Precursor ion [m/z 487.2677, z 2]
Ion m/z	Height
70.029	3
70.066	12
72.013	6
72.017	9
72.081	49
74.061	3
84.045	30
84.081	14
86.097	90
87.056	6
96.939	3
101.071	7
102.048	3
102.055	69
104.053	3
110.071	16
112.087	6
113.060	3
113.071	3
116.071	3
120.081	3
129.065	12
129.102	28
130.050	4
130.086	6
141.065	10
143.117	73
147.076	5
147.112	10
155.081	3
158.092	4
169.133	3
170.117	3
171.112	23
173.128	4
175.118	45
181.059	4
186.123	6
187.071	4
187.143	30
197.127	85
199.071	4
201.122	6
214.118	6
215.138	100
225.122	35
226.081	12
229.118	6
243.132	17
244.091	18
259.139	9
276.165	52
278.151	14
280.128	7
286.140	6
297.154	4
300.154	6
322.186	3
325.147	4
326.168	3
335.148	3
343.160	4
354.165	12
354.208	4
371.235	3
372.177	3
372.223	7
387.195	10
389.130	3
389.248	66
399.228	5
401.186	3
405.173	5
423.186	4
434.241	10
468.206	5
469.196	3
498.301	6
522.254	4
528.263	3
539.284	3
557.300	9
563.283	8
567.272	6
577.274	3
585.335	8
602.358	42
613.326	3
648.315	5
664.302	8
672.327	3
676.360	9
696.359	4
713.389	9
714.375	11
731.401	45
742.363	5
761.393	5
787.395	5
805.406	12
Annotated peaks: 175.118 y1 +R | 276.165 y2 +T | 389.248 y3 +L | 602.358 y5 +NV | 731.401 y6 +E | 243.132 b2 +EL | 372.177 b3 +E | 158.092 y1-NH3 | 259.139 y2-NH3 | 371.235 y3-H2O | 372.223 y3-NH3 | 585.335 y5-NH3 | 713.389 y6-H2O | 714.375 y6-NH3 | 225.122 b2-H2O | 354.165 b3-H2O | 468.206 b4-H2O | 567.272 b5-H2O | 102.055 a1 | 215.138 a2 | 186.123 internal NV-CO | 214.118 internal NV | 226.081 internal EN-H2O | 244.091 internal EN | 325.147 internal ENV-H2O | 343.160 internal ENV | 72.081 immonium V | 74.061 immonium T | 84.045 immonium E-H2O | 86.097 immonium L/I | 87.056 immonium N | 112.087 immonium R-NH3
Top candidate: ELENVLTR (prob. 0.99)
Modified residues: none
Chemical formula: C41H72N12O15
Calculated monoisotopic mass: 972.5240 Da
Bond coverage: 5 of 7
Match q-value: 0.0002
Protein match: Sigma-54 dependent transcriptional regulator (NITMOv2_2895, A0A0K2GEB8)
Taxon: Nitrospira moscoviensis
Residues the ladder does not order: E1-L2, N4-V5
Probably mixed in: AVEIEGVMK (2+, m/z 488.26): 147.112 y1 | 171.112 b2 | 278.151 y2 | 300.154 b3 | 434.241 y4 | 563.283 y5 | 805.406 y7

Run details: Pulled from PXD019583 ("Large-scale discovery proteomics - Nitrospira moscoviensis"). The origin of the sample is Nitrospira moscoviensis. Experimental condition: run type: fraction series; strain: M-1; genome: NZ_CP011801.1; material: cells; medium: NOB mineral salts medium with nitrite; setting: membrane bioreactor, steady state; extract: soluble protein fraction, high pH reversed-phase fractionated; fraction: high pH fraction 2. Peptides were generated by digestion with trypsin. The instrument used was Q Exactive.